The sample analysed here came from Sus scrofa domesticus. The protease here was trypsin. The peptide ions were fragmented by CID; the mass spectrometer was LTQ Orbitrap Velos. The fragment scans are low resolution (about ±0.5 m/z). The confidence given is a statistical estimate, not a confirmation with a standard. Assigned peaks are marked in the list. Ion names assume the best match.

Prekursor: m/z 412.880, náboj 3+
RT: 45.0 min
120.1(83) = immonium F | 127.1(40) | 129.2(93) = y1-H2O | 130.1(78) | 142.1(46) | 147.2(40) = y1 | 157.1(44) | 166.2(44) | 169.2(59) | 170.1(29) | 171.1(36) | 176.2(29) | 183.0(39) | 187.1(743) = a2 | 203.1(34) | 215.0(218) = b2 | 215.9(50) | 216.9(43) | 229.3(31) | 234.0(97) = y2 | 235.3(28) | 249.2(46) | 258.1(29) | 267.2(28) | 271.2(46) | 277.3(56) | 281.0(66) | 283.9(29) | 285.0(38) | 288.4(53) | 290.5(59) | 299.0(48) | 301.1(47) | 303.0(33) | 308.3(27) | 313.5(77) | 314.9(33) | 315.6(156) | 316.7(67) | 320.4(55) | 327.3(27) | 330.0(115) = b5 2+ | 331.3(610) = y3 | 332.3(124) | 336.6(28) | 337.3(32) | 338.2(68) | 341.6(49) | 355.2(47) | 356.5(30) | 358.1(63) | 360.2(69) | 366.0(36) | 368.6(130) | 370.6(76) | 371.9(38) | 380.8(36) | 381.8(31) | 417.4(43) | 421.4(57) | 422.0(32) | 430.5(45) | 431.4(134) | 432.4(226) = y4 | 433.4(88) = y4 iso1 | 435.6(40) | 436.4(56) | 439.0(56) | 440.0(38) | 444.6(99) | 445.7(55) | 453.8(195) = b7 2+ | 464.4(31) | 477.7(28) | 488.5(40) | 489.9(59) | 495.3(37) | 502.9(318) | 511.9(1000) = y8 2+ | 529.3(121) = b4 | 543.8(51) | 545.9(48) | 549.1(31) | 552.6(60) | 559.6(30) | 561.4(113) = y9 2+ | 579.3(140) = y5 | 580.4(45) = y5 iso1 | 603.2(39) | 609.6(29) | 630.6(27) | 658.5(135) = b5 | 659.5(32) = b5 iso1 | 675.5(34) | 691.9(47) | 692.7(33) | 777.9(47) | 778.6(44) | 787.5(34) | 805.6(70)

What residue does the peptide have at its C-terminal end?
Lysine (K)

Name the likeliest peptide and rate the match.
#1 DVKWEFTPSK | 99%

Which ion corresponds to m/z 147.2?
mz=147.2; ion=y1; description=the last residue (K), charge 1+

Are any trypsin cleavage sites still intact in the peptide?
Cleavage was missed after K3, for a total of 1.

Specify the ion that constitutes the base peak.
The identity of the m/z 511.9 peak is y8 2+: the last 8 residues (KWEFTPSK), charge 2+.